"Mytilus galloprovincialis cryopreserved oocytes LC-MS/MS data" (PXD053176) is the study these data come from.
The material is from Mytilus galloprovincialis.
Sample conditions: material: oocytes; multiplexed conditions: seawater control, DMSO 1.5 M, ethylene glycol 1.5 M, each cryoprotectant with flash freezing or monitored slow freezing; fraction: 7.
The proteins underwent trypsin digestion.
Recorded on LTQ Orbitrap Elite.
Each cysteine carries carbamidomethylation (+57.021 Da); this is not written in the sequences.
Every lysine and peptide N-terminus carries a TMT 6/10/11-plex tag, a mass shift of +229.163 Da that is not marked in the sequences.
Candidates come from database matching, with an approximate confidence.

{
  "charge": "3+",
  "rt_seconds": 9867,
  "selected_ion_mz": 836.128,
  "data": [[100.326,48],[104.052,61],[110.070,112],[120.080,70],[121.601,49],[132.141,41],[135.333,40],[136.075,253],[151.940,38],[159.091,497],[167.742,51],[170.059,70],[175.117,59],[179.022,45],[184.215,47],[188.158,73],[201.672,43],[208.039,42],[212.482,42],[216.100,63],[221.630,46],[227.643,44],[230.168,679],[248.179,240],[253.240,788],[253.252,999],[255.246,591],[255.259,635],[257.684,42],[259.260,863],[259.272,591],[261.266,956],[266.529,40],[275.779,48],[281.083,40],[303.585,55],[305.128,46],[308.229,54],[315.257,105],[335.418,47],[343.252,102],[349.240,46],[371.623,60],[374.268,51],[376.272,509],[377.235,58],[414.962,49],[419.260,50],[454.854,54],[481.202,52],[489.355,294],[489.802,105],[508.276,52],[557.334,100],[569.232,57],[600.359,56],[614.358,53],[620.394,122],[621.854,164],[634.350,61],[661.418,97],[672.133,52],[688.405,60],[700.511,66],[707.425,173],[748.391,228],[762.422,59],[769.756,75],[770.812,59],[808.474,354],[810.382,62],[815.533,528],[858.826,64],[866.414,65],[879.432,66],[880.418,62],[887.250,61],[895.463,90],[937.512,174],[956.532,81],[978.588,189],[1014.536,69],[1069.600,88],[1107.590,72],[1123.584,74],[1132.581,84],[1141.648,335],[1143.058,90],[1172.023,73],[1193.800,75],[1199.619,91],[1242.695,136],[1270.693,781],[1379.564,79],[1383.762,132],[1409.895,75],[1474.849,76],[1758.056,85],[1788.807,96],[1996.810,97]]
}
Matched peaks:
376.272 y1 +K
489.355 y2 +I
620.394 y3 +M
707.425 y4 +S
808.474 y5 +T
937.512 y6 +E
1123.584 y7 +W
343.252 b1 +I
700.511 b2 +K
815.533 b3 +D
978.588 b4 +Y
489.802 b4++
1141.648 b5 +Y
1270.693 b6 +E
1383.762 b7 +I
315.257 a1
1242.695 a6
104.052 imm(M)
136.075 imm(Y)
159.091 imm(W)
230.168 tag ion
Interpretation: IKDYYEIWETSMIK - almost certain
Modified residues: only the fixed ones | Share of listed intensity explained: 35% | Bond coverage: 13 of 13 | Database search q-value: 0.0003 | Source protein: Pyruvate, water dikinase (MGAL_10B070705, A0A8B6C4S6) | Location: 926-939 | Protein's organism: Mytilus galloprovincialis | Residues whose order the peaks leave open: none